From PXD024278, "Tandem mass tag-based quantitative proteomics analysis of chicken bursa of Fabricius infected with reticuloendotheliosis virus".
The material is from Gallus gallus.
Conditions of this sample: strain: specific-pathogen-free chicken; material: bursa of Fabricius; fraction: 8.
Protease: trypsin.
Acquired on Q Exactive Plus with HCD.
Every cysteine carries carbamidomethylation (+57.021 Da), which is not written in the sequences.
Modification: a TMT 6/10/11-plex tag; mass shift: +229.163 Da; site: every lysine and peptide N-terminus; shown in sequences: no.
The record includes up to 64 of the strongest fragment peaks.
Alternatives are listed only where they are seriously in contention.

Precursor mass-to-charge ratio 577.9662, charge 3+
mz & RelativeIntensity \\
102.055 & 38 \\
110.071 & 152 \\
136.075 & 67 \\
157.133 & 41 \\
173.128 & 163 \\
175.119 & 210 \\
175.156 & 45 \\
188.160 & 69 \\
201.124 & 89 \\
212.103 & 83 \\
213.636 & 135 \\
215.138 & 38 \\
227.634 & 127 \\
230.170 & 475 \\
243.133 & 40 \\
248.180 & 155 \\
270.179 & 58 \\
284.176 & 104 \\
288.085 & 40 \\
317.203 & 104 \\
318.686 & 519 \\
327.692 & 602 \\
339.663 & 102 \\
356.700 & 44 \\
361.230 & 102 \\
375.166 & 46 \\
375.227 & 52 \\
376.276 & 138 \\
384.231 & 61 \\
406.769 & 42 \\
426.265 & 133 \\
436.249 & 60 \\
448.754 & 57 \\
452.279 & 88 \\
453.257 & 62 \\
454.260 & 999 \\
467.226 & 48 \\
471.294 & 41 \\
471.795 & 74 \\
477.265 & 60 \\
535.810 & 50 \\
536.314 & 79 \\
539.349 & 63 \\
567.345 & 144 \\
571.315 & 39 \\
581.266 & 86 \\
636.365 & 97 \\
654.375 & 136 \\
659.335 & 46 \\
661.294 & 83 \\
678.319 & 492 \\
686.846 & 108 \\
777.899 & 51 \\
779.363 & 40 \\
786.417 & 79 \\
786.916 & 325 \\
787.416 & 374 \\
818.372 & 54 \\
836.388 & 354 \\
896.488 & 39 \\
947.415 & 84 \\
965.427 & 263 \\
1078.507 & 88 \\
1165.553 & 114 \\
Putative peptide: SHISLEGTPNYER, 0.99
PTMs: only the fixed ones
Calculated monoisotopic mass: 1730.8791 Da
Mass error: -1.3 ppm
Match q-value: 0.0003
Taxon: Gallus gallus
Measured neutral mass: 1730.877 Da
Ion assignments: 102.055: imm. E, 110.071: imm. H, 136.075: imm. Y, 173.128: int IS-CO, 175.119: y1, 201.124: int IS, 212.103: int PN, 215.138: int LE-CO, 227.634: b2 2+, 230.170: tag ion, 243.133: int LE, 284.176: b3 2+, 317.203: b1, 318.686: b4-H2O 2+, 327.692: b4 2+, 339.663: y5 2+, 375.166: int PNY, 375.227: b5-H2O 2+, 384.231: b5 2+, 426.265: a2, 436.249: b2-H2O, 448.754: b6 2+, 454.260: b2, 467.226: y3, 477.265: b7 2+, 539.349: a3, 567.345: b3, 581.266: y4, 636.365: b4-H2O, 654.375: b4, 661.294: y5-NH3, 678.319: y5, 779.363: y6, 818.372: y7-H2O, 836.388: y7, 947.415: y8-H2O, 965.427: y8, 1078.507: y9, 1165.553: y10